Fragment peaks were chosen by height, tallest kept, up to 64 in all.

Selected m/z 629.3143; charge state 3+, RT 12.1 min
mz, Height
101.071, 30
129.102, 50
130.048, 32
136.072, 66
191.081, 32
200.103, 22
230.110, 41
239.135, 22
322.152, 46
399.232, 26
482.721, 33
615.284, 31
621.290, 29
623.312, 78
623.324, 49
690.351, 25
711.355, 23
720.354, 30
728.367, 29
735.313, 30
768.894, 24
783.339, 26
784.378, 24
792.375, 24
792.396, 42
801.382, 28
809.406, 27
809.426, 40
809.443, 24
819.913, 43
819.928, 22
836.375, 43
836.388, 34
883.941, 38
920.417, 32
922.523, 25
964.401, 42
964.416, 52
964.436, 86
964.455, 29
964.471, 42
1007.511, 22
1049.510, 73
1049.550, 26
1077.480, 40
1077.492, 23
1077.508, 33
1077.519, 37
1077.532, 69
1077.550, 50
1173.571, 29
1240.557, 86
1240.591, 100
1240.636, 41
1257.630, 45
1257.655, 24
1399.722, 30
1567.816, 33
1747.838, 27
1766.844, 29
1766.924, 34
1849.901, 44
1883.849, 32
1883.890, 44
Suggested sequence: YWDRNTQIYKAQAQT
Match probability: 99%
Precursor mass error: +4.9 ppm
Explained intensity: 43%
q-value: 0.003
Protein's organism: Homo sapiens
Marked peaks:
ion	m/z
Q immonium	101.071
a(1)	136.072
y(2)-H2O	230.110
a(2)	322.152
internal KAQA	399.232
b(7)++	482.721
b(4)	621.290
precursor-H2O+++	623.312
y(12)++	711.355
b(11)++	720.354
b(5)	735.313
y(13)++	768.894
b(12)++	784.378
y(7)-NH3	792.396
y(7)	809.406
b(13)++	819.913
b(6)	836.375
b(14)++	883.941
y(8)	922.523
b(7)	964.436
a(8)	1049.510
b(8)	1077.508
b(9)	1240.591
b(12)	1567.816
b(14)	1766.844

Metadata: Species sampled: Homo sapiens. Sample conditions: run type: fraction series; strain: IHW09013; material: HLA-homozygous B lymphoblastoid cells; medium: RPMI with 15% fetal bovine serum and sodium pyruvate; extract: HLA-DQ-bound peptides (SPVL3 antibody affinity eluate); fraction: RP-HPLC fraction 18. These peptides were analyzed without prior protease digestion. Recorded on TripleTOF 5600.